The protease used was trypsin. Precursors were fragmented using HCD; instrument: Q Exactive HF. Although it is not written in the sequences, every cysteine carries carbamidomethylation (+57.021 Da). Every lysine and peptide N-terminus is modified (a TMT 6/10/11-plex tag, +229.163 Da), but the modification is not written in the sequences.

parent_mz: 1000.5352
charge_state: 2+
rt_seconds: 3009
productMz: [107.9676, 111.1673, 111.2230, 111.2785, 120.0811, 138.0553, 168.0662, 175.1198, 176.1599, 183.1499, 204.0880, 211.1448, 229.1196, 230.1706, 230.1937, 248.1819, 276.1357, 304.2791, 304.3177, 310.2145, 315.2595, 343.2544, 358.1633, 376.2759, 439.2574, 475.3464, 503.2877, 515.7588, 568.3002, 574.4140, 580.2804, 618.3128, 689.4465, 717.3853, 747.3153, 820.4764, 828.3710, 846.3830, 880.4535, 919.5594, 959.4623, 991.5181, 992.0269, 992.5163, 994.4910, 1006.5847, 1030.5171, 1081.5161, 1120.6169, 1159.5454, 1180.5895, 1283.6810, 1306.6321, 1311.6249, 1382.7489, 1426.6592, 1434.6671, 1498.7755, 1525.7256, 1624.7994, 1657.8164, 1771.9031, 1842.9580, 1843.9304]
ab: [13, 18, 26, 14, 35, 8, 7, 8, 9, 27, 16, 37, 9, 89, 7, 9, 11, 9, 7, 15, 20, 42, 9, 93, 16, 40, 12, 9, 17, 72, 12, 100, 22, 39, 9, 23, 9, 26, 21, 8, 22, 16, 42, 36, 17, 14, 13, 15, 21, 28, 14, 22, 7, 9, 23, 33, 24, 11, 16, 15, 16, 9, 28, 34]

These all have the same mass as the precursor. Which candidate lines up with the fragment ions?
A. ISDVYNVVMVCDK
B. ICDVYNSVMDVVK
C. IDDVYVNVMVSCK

It's B: ICDVYNSVMDVVK. Matches among the b and y ions: 4 for A, 23 for B and 4 for C.

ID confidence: confident
Identified fragments: y1 at 376.2759, y2 at 475.3464, y3 at 574.4140, y4 at 689.4465, y5 at 820.4764, y6 at 919.5594, y7 at 1006.5847, y8 at 1120.6169, y9 at 1283.6810, y10 at 1382.7489, y12 at 1657.8164, b1 at 343.2544, b2 at 503.2877, b3 at 618.3128, b4 at 717.3853, b5 at 880.4535, b6 at 994.4910, b7 at 1081.5161, b8 at 1180.5895, b9 at 1311.6249, b10 at 1426.6592, b11 at 1525.7256, b12 at 1624.7994, a1 at 315.2595, precursor-H2O 2+ at 991.5181, precursor-NH3 2+ at 992.0269, intact tag at 230.1706